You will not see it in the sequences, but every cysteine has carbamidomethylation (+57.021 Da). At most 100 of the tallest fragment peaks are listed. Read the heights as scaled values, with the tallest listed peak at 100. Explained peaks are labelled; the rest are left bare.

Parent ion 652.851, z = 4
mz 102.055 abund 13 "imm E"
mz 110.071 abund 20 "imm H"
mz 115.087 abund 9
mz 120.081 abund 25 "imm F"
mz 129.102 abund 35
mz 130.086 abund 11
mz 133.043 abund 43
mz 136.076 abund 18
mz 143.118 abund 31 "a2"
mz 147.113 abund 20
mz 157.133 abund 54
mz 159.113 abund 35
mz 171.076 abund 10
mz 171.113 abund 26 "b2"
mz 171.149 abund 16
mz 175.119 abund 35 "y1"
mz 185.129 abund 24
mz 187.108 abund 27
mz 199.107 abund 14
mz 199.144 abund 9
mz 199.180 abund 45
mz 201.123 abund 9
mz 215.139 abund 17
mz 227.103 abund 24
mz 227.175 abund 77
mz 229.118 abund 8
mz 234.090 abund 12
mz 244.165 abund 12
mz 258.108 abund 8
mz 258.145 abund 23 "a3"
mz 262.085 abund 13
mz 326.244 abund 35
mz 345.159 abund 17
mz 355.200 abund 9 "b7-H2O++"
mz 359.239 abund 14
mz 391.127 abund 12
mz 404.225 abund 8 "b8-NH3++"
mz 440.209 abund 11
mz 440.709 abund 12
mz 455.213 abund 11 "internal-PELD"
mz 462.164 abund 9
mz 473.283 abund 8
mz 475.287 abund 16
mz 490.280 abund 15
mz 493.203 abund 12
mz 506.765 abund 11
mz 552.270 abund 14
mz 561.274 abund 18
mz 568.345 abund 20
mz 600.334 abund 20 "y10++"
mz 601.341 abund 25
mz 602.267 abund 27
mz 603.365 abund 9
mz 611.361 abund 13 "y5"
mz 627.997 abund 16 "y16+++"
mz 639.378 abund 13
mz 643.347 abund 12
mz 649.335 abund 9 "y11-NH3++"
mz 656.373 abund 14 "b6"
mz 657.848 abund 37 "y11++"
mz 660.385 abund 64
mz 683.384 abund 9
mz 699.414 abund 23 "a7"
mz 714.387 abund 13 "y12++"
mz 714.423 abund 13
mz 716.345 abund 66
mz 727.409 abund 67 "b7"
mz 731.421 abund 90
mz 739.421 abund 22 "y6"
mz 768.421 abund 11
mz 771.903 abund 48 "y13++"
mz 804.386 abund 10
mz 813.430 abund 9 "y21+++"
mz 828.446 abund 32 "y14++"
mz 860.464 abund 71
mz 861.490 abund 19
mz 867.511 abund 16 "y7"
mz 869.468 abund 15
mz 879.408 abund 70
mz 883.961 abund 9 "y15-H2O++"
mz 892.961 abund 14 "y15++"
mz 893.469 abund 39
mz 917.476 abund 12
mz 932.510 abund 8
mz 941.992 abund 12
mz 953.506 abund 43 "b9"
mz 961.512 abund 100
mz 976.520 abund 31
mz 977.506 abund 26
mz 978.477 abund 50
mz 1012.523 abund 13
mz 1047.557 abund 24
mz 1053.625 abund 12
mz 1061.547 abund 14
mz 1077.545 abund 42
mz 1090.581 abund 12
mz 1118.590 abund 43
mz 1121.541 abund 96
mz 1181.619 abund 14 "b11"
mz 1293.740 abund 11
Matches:
1. AVDRLTAPELDIDANFKQTHVVR: confident
Molecular formula: C114H186N34O36; Backbone bonds with an ion: 13 of 22; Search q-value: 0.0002; Protein's organism: Homo sapiens; Measured neutral mass: 2607.375 Da; Order not shown by the fragments: A1-V2, D3-T6, A14-F16, T19-V22
Probable second peptide in the scan: AICTEAGLMALR, 2+, precursor 653.34. Ions: b2 185.129, b3 345.159, y3 359.239, y4 490.280, y5 603.365, y6 660.385, y7 731.421, y8 860.464, y9 961.512, y10 1121.541

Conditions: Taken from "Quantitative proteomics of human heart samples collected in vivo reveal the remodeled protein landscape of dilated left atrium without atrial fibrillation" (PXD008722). Biological source: Homo sapiens. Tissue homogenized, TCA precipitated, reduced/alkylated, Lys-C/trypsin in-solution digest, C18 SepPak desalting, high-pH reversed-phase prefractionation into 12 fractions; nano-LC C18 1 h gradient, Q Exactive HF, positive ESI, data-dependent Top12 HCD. Experimental condition: material: right atrium biopsy; clinical group: mitral valve regurgitation; fraction: 8. Cleavage enzyme: trypsin. Ion dissociation was performed by HCD.